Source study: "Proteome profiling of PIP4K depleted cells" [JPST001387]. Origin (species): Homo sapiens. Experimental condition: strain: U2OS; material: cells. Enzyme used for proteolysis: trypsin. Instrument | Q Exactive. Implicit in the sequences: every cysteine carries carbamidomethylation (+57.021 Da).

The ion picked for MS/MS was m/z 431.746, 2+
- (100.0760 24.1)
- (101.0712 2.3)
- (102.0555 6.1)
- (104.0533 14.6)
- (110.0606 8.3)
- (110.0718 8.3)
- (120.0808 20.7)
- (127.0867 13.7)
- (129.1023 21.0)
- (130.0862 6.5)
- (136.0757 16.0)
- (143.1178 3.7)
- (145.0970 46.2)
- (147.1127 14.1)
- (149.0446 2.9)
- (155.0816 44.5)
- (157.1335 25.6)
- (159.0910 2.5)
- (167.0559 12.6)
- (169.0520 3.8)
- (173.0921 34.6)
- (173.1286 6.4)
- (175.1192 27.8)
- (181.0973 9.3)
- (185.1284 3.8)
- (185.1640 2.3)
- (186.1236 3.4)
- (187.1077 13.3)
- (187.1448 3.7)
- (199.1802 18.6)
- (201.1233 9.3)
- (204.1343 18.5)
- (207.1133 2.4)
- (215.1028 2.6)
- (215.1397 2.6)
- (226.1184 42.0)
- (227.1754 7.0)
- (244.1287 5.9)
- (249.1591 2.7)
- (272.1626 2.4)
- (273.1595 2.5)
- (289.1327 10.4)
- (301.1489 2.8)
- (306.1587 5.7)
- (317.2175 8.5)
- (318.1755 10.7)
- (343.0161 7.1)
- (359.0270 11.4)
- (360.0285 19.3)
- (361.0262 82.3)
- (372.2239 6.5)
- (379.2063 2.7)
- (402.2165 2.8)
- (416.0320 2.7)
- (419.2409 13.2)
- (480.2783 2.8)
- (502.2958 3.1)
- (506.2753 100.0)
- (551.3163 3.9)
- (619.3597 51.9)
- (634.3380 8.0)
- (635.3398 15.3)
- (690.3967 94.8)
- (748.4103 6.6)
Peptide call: ATAISLMR
Est. probability: 99%
Elemental formula: C36H67N11O11S
Monoisotopic mass: 861.4742 Da
Explained intensity: 55%
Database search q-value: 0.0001
Protein match: Transcription elongation factor SPT5 (SUPT5H, O00267)
Location: 191-198
Organism: Homo sapiens
Measured neutral mass: 861.477 Da
Peak assignments:
ion	m/z
immonium M	104.0533
a2	145.0970
b2-H2O	155.0816
internal-AI-CO	157.1335
b2	173.0921
internal-IS-CO	173.1286
y1	175.1192
internal-AI	185.1284
internal-IS	201.1233
b3-H2O	226.1184
b3	244.1287
internal-AIS	272.1626
y2-NH3	289.1327
y2	306.1587
y3-NH3	402.2165
y3	419.2409
y4	506.2753
y5	619.3597
y6	690.3967